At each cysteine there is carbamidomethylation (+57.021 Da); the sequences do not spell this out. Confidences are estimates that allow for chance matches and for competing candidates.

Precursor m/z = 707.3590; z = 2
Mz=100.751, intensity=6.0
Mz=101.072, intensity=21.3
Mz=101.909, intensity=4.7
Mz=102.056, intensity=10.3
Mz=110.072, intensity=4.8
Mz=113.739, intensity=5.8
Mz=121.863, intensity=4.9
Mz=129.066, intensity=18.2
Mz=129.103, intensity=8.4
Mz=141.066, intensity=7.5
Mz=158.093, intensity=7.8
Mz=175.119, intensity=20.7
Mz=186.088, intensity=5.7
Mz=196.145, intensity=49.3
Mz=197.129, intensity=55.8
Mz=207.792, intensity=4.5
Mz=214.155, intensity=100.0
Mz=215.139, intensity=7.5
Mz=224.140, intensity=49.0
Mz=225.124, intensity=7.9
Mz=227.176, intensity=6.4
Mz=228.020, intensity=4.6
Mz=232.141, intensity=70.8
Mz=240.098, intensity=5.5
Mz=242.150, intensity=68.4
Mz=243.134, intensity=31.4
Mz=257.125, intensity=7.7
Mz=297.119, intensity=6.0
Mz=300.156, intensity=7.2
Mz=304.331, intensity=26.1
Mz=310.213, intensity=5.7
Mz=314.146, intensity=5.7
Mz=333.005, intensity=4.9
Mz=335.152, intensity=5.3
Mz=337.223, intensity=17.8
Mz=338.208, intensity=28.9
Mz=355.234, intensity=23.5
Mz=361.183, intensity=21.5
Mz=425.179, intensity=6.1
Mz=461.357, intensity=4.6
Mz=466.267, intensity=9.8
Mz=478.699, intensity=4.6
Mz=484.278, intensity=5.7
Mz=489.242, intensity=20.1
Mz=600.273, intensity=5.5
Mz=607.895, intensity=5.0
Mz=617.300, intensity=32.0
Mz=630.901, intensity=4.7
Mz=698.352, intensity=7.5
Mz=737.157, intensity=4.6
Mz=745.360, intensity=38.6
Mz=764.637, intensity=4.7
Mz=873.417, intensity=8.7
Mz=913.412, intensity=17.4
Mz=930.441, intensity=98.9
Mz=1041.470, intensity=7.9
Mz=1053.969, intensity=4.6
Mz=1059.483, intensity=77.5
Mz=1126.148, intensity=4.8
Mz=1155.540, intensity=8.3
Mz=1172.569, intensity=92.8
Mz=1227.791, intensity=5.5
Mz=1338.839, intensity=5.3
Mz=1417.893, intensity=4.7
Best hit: QLLEGQQQQEGR
Confidence in the match: 0.99
Molecular formula: C57H96N20O22; Error: +1.9 ppm; Bonds covered: 10 of 11; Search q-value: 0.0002; Precursor neutral mass: 1412.703 Da; Residues the ladder does not order: Q1-L2
Peak identities:
Mz=100.751, intensity=6.0, ion=?
Mz=101.072, intensity=21.3, ion=a1
Mz=101.909, intensity=4.7, ion=?
Mz=102.056, intensity=10.3, ion=immonium E
Mz=110.072, intensity=4.8, ion=?
Mz=113.739, intensity=5.8, ion=?
Mz=121.863, intensity=4.9, ion=?
Mz=129.066, intensity=18.2, ion=?
Mz=129.103, intensity=8.4, ion=?
Mz=141.066, intensity=7.5, ion=?
Mz=158.093, intensity=7.8, ion=y1-NH3
Mz=175.119, intensity=20.7, ion=y1
Mz=186.088, intensity=5.7, ion=internal-GQ
Mz=196.145, intensity=49.3, ion=?
Mz=197.129, intensity=55.8, ion=?
Mz=207.792, intensity=4.5, ion=?
Mz=214.155, intensity=100.0, ion=a2
Mz=215.139, intensity=7.5, ion=internal-LE-CO
Mz=224.140, intensity=49.0, ion=b2-H2O
Mz=225.124, intensity=7.9, ion=b2-NH3
Mz=227.176, intensity=6.4, ion=internal-LL
Mz=228.020, intensity=4.6, ion=?
Mz=232.141, intensity=70.8, ion=y2
Mz=240.098, intensity=5.5, ion=?
Mz=242.150, intensity=68.4, ion=b2
Mz=243.134, intensity=31.4, ion=internal-LE
Mz=257.125, intensity=7.7, ion=internal-QQ
Mz=297.119, intensity=6.0, ion=?
Mz=300.156, intensity=7.2, ion=internal-LEG
Mz=304.331, intensity=26.1, ion=?
Mz=310.213, intensity=5.7, ion=?
Mz=314.146, intensity=5.7, ion=internal-GQQ
Mz=333.005, intensity=4.9, ion=?
Mz=335.152, intensity=5.3, ion=?
Mz=337.223, intensity=17.8, ion=b3-H2O
Mz=338.208, intensity=28.9, ion=b3-NH3
Mz=355.234, intensity=23.5, ion=b3
Mz=361.183, intensity=21.5, ion=y3
Mz=425.179, intensity=6.1, ion=?
Mz=461.357, intensity=4.6, ion=?
Mz=466.267, intensity=9.8, ion=b4-H2O
Mz=478.699, intensity=4.6, ion=?
Mz=484.278, intensity=5.7, ion=b4
Mz=489.242, intensity=20.1, ion=y4
Mz=600.273, intensity=5.5, ion=y5-NH3
Mz=607.895, intensity=5.0, ion=?
Mz=617.300, intensity=32.0, ion=y5
Mz=630.901, intensity=4.7, ion=?
Mz=698.352, intensity=7.5, ion=p-H2O++
Mz=737.157, intensity=4.6, ion=?
Mz=745.360, intensity=38.6, ion=y6
Mz=764.637, intensity=4.7, ion=?
Mz=873.417, intensity=8.7, ion=y7
Mz=913.412, intensity=17.4, ion=y8-NH3
Mz=930.441, intensity=98.9, ion=y8
Mz=1041.470, intensity=7.9, ion=y9-H2O
Mz=1053.969, intensity=4.6, ion=?
Mz=1059.483, intensity=77.5, ion=y9
Mz=1126.148, intensity=4.8, ion=?
Mz=1155.540, intensity=8.3, ion=y10-NH3
Mz=1172.569, intensity=92.8, ion=y10
Mz=1227.791, intensity=5.5, ion=?
Mz=1338.839, intensity=5.3, ion=?
Mz=1417.893, intensity=4.7, ion=?

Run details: enzyme=trypsin. For these measurements the instrument was Q Exactive.